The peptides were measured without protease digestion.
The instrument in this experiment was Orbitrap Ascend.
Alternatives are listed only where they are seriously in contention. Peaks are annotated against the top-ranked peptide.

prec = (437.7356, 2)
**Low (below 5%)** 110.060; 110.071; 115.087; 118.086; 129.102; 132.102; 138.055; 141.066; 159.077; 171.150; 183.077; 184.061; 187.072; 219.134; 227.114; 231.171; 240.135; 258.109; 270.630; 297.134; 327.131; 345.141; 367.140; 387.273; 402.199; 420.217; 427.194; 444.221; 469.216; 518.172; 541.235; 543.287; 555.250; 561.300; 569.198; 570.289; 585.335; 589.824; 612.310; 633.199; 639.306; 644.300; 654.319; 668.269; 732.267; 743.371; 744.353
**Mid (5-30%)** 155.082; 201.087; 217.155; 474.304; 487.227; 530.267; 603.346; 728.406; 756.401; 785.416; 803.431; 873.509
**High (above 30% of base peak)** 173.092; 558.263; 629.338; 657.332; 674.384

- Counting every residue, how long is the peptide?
  Length: 8 residues.

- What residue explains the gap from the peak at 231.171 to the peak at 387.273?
  The gap comes to 156.102. The residue that fits is arginine (R), residue mass 156.101.

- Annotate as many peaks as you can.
  132.102 → y1 +L
231.171 → y2 +V
387.273 → y3 +R
474.304 → y4 +S
603.346 → y5 +E
674.384 → y6 +A
803.431 → y7 +E
201.087 → b2 +AE
644.300 → b6
743.371 → b7 +V
585.335 → y5-H2O
785.416 → y7-H2O
183.077 → b2-H2O
173.092 → a2
444.221 → int(AESR)

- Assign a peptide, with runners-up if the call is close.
  AEAESRVL
Confidence: 99%
Other candidates: none

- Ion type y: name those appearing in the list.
  y1, y2, y3, y4, y5, y6 and y7.

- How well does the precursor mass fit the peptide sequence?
  Since the calculated m/z is 437.7351, the error works out to +1.2 ppm.